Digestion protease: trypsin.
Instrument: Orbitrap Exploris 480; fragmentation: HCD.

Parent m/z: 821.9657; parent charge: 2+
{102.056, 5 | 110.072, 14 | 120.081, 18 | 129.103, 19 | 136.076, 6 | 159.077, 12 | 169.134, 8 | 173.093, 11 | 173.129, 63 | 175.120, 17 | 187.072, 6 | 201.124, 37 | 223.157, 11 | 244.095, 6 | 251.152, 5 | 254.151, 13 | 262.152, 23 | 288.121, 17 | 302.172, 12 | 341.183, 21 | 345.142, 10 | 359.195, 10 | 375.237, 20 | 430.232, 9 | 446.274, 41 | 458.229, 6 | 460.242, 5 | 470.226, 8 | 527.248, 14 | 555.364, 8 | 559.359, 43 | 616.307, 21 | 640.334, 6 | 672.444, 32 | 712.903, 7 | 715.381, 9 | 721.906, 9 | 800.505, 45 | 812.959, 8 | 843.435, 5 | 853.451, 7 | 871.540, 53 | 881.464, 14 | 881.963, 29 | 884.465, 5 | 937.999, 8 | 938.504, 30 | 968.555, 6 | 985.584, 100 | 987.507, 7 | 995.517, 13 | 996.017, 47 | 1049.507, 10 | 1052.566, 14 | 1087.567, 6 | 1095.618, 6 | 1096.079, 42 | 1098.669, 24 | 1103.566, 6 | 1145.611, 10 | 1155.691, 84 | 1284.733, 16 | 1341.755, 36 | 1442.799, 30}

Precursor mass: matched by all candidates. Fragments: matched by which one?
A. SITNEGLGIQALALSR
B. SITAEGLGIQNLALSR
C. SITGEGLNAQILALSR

C

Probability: 99%
Peaks accounted for:
102.056  imm(E)
159.077  internal-TG
173.129  a2
175.120  y1
187.072  internal-GE
201.124  b2
244.095  internal-GEG
262.152  y2
288.121  internal-TGE
302.172  b3
341.183  b4-H2O
345.142  internal-TGEG
359.195  b4
375.237  y3
446.274  y4
470.226  b5-H2O
527.248  b6-H2O
559.359  y5
640.334  b7-H2O
672.444  y6
712.903  y14-H2O++
721.906  y14++
800.505  y7
812.959  prec-H2O++
871.540  y8
968.555  y9-NH3
985.584  y9
1098.669  y10
1155.691  y11
1284.733  y12
1341.755  y13
1442.799  y14